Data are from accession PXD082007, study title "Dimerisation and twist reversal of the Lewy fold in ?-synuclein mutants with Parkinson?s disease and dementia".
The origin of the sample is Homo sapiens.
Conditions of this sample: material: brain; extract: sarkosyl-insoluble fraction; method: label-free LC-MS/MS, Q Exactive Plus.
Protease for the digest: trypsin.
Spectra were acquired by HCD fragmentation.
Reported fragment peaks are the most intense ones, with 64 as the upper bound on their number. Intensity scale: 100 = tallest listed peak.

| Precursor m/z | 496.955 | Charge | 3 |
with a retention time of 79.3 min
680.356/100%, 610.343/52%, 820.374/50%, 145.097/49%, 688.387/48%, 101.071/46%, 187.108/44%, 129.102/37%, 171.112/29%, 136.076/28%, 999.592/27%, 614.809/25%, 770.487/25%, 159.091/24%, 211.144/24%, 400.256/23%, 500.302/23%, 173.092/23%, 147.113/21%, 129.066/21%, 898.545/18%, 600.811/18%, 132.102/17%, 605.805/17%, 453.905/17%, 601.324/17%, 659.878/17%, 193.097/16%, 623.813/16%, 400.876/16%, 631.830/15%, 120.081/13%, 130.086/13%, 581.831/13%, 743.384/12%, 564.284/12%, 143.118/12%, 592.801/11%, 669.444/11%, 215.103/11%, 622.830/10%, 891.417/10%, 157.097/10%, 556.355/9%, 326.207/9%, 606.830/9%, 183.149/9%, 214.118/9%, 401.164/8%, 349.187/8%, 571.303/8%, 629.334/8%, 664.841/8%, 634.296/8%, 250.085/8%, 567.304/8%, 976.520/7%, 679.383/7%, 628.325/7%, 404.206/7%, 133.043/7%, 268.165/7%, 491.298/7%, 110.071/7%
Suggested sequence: IGVGYTQTLRPGVK
Confidence: firm
Mods: none
Formula: C67H113N19O19
Calculated monoisotopic mass: 1487.8460 Da
Matched intensity: 39%
Bond coverage: 11 of 13
Protein: Non-selective voltage-gated ion channel VDAC2 (VDAC2, P45880)
Organism: Homo sapiens
Precursor neutral mass: 1487.843 Da
Peptide ends: one end was not made by the enzyme
Stretches of unproven order: P11-V13
Fragment assignments: [(147.113, "y1 +K"), (400.256, "y4 +PGV"), (556.355, "y5 +R"), (669.444, "y6 +L"), (770.487, "y7 +T"), (898.545, "y8 +Q"), (999.592, "y9 +T"), (500.302, "y9++"), (581.831, "y10++ +Y"), (610.343, "y11++ +G"), (659.878, "y12++ +V"), (688.387, "y13++ +G"), (171.112, "b2 +IG"), (129.102, "y1-H2O"), (130.086, "y1-NH3"), (491.298, "y9-H2O++"), (679.383, "y13-H2O++"), (143.118, "a2"), (214.118, "int. GVG"), (101.071, "Imm-Q"), (136.076, "Imm-Y")]